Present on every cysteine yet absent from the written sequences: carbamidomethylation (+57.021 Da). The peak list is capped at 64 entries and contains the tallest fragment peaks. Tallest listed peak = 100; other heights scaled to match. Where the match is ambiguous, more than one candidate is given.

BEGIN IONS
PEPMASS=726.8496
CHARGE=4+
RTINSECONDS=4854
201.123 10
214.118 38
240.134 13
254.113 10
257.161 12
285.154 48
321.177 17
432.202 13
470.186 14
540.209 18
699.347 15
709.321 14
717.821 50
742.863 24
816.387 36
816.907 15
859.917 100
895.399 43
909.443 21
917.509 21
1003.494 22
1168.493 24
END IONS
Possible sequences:
1. GVQQGQDWSTVSFSNRPQSAASSSHQK (confidence 90%)
Mods: none
Chemical formula: C121H186N40O44
Calculated monoisotopic mass: 2903.3547 Da
Precursor error: +5.0 ppm
Share of listed intensity explained: 50%
Observed mass: 2903.369 Da
Residues whose order the peaks leave open: G1-Q3, Q4-W8, S9-T10, N15-K27
Peak labels:
mz,ion
201.123,int(TV)
257.161,a3
285.154,b3
699.347,y13++
742.863,y14++
816.387,y15++
859.917,y16++
909.443,y17++
1003.494,y19++

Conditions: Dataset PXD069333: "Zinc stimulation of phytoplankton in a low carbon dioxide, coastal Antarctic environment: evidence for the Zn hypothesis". Recorded for this sample: organism: marine phytoplankton community (marine metagenome); material: seawater particulate biomass on GFF filter; setting: coastal Antarctic surface ocean, shipboard incubation; treatment: iron. Proteolysis was carried out with trypsin. Measurements were performed with Orbitrap Fusion as the instrument.